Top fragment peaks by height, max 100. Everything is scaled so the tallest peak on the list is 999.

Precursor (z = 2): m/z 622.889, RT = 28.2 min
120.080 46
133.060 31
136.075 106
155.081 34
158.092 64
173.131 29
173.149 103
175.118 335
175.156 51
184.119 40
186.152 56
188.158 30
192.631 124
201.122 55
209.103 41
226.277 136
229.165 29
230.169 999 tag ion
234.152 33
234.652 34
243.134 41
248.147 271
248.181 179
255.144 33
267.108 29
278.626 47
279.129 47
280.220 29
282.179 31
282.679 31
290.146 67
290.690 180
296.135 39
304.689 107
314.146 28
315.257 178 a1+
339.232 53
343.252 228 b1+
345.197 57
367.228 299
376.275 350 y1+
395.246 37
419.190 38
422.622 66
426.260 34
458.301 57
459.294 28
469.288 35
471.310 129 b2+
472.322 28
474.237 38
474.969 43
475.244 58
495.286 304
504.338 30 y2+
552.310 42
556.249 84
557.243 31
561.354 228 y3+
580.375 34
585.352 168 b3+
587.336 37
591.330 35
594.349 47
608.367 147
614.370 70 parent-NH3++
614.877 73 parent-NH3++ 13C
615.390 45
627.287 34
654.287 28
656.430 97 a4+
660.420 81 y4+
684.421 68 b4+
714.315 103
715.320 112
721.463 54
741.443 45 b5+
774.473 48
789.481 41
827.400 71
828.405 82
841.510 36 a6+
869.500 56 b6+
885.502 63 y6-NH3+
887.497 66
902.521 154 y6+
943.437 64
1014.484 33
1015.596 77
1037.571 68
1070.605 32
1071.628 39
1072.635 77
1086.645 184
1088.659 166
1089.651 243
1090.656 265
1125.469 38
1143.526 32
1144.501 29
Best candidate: [TMT6plex]-IQNVGQK[TMT6plex] (99%)
PTMs: a TMT 6/10/11-plex tag on the N-terminus and a TMT 6/10/11-plex tag on K7
Calculated monoisotopic mass: 1243.7654 Da
Share of listed intensity explained: 33%
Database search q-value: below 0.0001
Protein: BRCA2-interacting transcriptional repressor EMSY (EMSY, Q7Z589)
Protein positions: 1240-1246
Precursor neutral mass: 1243.763 Da

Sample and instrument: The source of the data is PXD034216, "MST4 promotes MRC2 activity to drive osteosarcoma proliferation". Sample from Homo sapiens. Conditions of this sample: strain: SaOS-2; material: osteosarcoma cells; tmt mix: MST4 overexpression and empty vector control, three replicates each. Protease used: trypsin. The spectra come from Orbitrap Fusion, and fragmentation was by HCD.